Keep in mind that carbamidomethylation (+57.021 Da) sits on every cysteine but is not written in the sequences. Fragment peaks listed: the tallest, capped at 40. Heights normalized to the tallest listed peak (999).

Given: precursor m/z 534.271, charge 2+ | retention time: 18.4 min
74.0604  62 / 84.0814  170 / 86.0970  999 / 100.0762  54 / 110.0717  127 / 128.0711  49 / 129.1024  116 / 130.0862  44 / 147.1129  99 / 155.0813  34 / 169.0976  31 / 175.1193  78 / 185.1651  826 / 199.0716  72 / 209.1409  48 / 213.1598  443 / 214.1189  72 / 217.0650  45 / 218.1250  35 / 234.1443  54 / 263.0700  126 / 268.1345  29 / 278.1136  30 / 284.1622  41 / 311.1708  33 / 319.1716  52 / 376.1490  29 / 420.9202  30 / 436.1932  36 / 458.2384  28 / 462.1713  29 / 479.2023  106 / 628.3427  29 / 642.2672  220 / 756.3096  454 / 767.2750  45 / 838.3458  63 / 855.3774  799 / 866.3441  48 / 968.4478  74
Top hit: VIVNYCGSR
Confidence: confident, 99%
Share of listed intensity explained: 72%
Bonds covered: 6 of 8
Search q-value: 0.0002
Protein match: 3-oxoacyl-[acyl-carrier-protein] reductase (fabG, B0MI41)
Residues: 31-39
Observed mass: 1066.527 Da
Residues whose order the peaks leave open: V1-I2, G7-S8
Peak labels:
  86.0970 immonium L/I
  175.1193 y1
  185.1651 a2
  213.1598 b2
  214.1189 internal-VN
  278.1136 internal-NY
  319.1716 y3
  462.1713 y4-NH3
  479.2023 y4
  642.2672 y5
  756.3096 y6
  838.3458 y7-NH3
  855.3774 y7

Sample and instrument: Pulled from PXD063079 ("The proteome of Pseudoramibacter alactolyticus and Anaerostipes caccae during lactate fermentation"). The study covers Anaerostipes caccae and Pseudoramibacter alactolyticus. Recorded for this sample: material: cells; time: mid-exponential phase. Digestion of the proteins employed trypsin. Instrument: Q Exactive; fragmentation: HCD.